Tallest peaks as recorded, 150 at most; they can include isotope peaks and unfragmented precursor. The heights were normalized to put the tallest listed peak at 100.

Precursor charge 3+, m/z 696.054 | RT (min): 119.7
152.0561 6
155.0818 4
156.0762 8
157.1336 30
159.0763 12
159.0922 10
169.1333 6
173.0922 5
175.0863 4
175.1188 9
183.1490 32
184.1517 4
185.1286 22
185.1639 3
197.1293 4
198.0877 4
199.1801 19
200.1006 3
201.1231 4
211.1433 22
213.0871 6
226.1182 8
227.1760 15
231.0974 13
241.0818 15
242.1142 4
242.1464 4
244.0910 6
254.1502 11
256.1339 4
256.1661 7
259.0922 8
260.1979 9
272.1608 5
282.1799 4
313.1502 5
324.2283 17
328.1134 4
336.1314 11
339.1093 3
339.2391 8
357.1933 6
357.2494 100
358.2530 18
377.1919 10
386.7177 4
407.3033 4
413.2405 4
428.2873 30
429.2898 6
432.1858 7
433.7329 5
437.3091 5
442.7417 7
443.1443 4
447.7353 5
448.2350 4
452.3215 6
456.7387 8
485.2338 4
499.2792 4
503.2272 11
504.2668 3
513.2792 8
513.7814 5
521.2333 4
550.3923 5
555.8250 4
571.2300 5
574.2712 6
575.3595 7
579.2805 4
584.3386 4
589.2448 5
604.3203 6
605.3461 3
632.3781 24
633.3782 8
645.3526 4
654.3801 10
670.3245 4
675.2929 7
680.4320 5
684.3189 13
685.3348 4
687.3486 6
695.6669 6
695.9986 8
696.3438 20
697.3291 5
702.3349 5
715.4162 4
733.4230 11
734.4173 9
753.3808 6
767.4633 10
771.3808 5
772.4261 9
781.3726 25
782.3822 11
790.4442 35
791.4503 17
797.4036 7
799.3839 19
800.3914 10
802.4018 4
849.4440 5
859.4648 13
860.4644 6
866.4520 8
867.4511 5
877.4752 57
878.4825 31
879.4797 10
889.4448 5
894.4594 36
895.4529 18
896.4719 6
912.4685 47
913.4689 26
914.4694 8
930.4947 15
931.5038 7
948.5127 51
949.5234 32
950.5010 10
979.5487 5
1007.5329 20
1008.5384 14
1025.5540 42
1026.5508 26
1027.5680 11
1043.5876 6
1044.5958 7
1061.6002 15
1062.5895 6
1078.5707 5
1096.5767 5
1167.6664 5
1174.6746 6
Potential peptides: {"EESDKPIILLASGTGFAPIK": "firm"}
Explained intensity: 71%; Bonds covered: 14 of 19; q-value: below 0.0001; Source protein: Ferredoxin:Oxidoreductase FAD/NAD(P)-binding:Oxidoreductase FAD-binding region (Rmet_2861, Q1LJE2); Location: 207-226; Species: Cupriavidus metallidurans; Precursor neutral mass: 2085.140 Da
Labelled peaks:
- 157.1336: internal-LA-CO
- 159.0763: internal-AS
- 183.1490: internal-PI-CO
- 184.1517: internal-PI-CO M+1
- 185.1286: internal-LA
- 199.1801: internal-II-CO
- 211.1433: internal-PI
- 227.1760: internal-II
- 231.0974: a2
- 241.0818: b2-H2O
- 254.1502: internal-LAS-H2O
- 259.0922: b2
- 260.1979: y2
- 272.1608: internal-LAS
- 282.1799: internal-API
- 324.2283: internal-PII
- 328.1134: b3-H2O
- 339.2391: y3-H2O
- 357.2494: y3
- 358.2530: y3 M+1
- 386.7177: y8-H2O++
- 428.2873: y4
- 429.2898: y4 M+1
- 437.3091: internal-PIIL
- 443.1443: b4-H2O
- 447.7353: b8-H2O++
- 448.2350: b8-H2O++ M+1
- 452.3215: internal-KPII
- 456.7387: b8++
- 504.2668: b9-H2O++
- 513.2792: b9++
- 513.7814: b9++ M+1
- 550.3923: internal-PIILL
- 571.2300: b5-H2O
- 575.3595: y5
- 589.2448: b5
- 605.3461: b11++
- 632.3781: y6
- 633.3782: y6 M+1
- 715.4162: y7-H2O
- 733.4230: y7
- 772.4261: y8-H2O
- 781.3726: b7-H2O
- 782.3822: b7-H2O M+1
- 790.4442: y8
- 791.4503: y8 M+1
- 799.3839: b7
- 800.3914: b7 M+1
- 859.4648: y9-H2O
- 860.4644: y9-H2O M+1
- 877.4752: y9
- 878.4825: y9 M+1
- 879.4797: y9 M+2
- 894.4594: b8-H2O
- 912.4685: b8
- 913.4689: b8 M+1
- 914.4694: b8 M+2
- 930.4947: y10-H2O
- 931.5038: y10-H2O M+1
- 948.5127: y10
- 949.5234: y10 M+1
- 1007.5329: b9-H2O
- 1008.5384: b9-H2O M+1
- 1025.5540: b9
- 1026.5508: b9 M+1
- 1043.5876: y11-H2O
- 1044.5958: y11-H2O M+1
- 1061.6002: y11
- 1174.6746: y12

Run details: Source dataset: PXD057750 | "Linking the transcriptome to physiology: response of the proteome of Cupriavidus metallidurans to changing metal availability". The sample analysed here came from Cupriavidus metallidurans CH34. Sample details: medium: Tris-buffered mineral salt medium with sodium gluconate. Digestion: trypsin. Data were collected with HCD fragmentation on Orbitrap Exploris 480.